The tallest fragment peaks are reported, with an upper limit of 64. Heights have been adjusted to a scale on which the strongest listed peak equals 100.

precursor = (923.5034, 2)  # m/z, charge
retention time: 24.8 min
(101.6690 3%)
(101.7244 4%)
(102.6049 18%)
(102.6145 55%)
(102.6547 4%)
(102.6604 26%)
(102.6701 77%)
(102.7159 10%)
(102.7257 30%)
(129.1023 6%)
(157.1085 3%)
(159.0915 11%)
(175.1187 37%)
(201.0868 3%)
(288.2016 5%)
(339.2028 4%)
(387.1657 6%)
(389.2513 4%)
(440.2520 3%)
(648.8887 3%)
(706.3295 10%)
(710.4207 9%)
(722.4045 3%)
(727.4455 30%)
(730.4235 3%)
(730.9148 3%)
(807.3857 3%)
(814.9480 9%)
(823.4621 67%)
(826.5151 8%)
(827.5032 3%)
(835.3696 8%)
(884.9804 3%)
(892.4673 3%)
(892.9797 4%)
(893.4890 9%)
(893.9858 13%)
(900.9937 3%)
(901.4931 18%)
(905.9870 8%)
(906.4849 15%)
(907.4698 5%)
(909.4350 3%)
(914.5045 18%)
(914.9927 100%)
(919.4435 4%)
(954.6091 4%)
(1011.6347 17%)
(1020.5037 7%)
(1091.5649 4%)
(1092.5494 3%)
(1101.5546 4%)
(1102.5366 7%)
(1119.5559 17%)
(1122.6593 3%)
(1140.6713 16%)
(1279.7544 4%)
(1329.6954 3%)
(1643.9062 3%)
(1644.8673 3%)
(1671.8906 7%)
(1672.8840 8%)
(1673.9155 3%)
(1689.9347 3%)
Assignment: AEWYREGKVPLQTLR (prob. 0.99)
Theoretical neutral mass: 1844.9897 Da; Explained intensity: 55%; Bond coverage: 12 of 14; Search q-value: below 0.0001; Protein match: Small ribosomal subunit protein uS3 (rpsC, B2UMT3); Protein positions: 167-181; Species: Akkermansia muciniphila; Neutral mass: 1844.992 Da; Order taken from the database: A1-E2, P10-L11
Identified fragments:
* 157.11 = y1-H2O
* 159.09 = imm. W
* 175.12 = y1
* 201.09 = b2
* 288.20 = y2
* 339.20 = int(PLQ)
* 387.17 = b3
* 389.25 = y3
* 440.25 = int(PLQT)
* 648.89 = y11++
* 706.33 = b5
* 710.42 = y6-NH3
* 727.45 = y6
* 730.42 = y12++
* 814.95 = y13-NH3++
* 823.46 = y13++
* 826.52 = y7
* 835.37 = b6
* 914.50 = p-H2O++
* 914.99 = p-NH3++
* 954.61 = y8
* 1011.63 = y9
* 1091.56 = a9
* 1101.55 = b9-H2O
* 1102.54 = b9-NH3
* 1119.56 = b9
* 1122.66 = y10-H2O
* 1140.67 = y10
* 1279.75 = y11-NH3
* 1329.70 = b11
* 1671.89 = b14
* 1672.88 = b14 iso1

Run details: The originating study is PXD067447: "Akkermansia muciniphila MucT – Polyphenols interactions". The biological source of the sample is Akkermansia muciniphila ATCC BAA-835. Proteolysis: trypsin. These are HCD spectra acquired on Orbitrap Exploris 480.